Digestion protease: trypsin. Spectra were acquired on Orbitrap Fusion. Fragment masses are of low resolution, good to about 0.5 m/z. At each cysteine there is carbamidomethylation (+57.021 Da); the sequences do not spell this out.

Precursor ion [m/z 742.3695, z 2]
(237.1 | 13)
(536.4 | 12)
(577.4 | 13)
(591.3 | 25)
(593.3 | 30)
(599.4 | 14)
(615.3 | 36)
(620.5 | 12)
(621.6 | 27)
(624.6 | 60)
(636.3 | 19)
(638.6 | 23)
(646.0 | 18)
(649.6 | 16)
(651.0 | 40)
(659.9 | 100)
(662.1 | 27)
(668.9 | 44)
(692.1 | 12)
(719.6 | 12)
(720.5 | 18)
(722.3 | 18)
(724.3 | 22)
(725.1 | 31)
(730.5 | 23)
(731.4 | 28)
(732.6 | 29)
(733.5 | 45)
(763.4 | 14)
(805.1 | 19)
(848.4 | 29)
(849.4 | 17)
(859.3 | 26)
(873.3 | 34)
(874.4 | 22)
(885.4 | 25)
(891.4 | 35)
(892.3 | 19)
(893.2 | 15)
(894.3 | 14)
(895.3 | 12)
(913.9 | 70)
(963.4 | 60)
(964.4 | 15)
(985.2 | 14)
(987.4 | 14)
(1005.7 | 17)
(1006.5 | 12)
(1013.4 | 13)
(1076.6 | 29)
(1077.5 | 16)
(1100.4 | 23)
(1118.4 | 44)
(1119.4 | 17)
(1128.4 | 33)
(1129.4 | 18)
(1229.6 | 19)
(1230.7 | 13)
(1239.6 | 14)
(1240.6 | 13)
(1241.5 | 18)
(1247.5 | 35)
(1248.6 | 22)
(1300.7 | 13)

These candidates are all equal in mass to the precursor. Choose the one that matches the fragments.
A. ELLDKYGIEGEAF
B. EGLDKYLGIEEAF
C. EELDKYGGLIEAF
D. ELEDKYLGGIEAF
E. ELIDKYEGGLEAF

The answer is ELIDKYEGGLEAF, option E. Matched b and y fragment ions: 12 for A, 7 for B, 9 for C, 12 for D and 16 for E.

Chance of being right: 0.99
Annotated peaks: 237.1: y2, 593.3: y6, 722.3: y7, 885.4: y8, 1013.4: y9, 1128.4: y10, 1241.5: y11, 599.4: b5, 891.4: b7, 1118.4: b10, 1247.5: b11, 659.9: b12²⁺, 873.3: b7-H2O, 987.4: b9-H2O, 1100.4: b10-H2O, 1229.6: b11-H2O, 1300.7: b12-H2O, 733.5: precursor-H2O²⁺, 892.3: b7 13C, 1119.4: b10 13C, 1129.4: y10 13C, 1230.7: b11-H2O 13C, 1248.6: b11 13C